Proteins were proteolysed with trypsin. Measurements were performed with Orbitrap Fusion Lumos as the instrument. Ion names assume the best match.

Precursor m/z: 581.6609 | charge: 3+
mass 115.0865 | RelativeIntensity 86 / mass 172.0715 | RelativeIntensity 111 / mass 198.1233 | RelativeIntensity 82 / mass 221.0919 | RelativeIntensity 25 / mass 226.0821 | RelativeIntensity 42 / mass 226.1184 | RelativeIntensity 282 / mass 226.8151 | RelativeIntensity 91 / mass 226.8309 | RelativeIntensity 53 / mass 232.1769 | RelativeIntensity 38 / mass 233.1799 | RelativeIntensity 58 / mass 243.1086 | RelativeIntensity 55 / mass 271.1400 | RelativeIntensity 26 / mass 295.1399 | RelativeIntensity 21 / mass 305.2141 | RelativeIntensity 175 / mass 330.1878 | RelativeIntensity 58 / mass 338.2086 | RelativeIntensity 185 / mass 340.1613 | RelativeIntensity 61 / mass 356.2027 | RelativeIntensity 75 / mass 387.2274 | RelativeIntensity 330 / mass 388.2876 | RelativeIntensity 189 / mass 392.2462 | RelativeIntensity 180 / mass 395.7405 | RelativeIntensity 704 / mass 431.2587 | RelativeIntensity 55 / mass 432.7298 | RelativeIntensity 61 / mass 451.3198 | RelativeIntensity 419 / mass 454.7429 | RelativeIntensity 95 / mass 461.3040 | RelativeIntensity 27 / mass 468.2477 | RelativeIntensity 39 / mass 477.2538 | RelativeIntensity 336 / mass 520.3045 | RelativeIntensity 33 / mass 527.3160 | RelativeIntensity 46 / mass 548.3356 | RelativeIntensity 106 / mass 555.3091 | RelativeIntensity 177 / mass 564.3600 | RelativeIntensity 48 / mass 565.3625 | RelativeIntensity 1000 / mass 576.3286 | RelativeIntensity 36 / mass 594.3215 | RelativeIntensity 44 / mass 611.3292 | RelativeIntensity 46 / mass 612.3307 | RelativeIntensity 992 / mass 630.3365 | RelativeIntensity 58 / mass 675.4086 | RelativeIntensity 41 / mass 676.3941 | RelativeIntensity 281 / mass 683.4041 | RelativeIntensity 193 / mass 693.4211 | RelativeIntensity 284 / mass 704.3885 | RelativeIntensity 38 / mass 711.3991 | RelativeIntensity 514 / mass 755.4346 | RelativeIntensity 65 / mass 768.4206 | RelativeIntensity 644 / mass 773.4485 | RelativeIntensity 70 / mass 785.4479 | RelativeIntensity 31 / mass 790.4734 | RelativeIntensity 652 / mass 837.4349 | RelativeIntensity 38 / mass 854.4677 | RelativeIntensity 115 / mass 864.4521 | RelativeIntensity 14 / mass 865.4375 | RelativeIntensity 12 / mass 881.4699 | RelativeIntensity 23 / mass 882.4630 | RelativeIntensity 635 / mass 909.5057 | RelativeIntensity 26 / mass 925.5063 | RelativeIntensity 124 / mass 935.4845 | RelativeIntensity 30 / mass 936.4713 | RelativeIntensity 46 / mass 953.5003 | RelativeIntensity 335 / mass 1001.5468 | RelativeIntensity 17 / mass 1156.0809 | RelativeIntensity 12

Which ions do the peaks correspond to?
int GN at 172.0715; int PQ-CO at 198.1233; int YG at 221.0919; int PQ at 226.1184; int QN at 243.1086; int VGN at 271.1400; whole tag at 305.2141; int PQN at 340.1613; y4-NH3 2+ at 387.2274; b1 at 392.2462; y4 2+ at 395.7405; y5 2+ at 431.2587; y1 at 451.3198; a2 at 527.3160; y2-NH3 at 548.3356; b2 at 555.3091; y2 at 565.3625; b3-H2O at 594.3215; b3 at 612.3307; y3-H2O at 675.4086; y3-NH3 at 676.3941; a4 at 683.4041; y3 at 693.4211; b4 at 711.3991; b5 at 768.4206; y4-NH3 at 773.4485; y4 at 790.4734; a6 at 854.4677; b6-H2O at 864.4521; b6-NH3 at 865.4375; b6 at 882.4630; a7 at 925.5063; b7-H2O at 935.4845; b7-NH3 at 936.4713; b7 at 953.5003

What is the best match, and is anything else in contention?
(tmtpro)-SYGVGNAPQNK(tmtpro)
Match confidence: high, 99%

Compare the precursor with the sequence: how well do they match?
The theoretical value, m/z 581.6609, yields a relative error of 0.0 ppm.

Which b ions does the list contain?
b1, b2, b3, b4, b5, b6 and b7.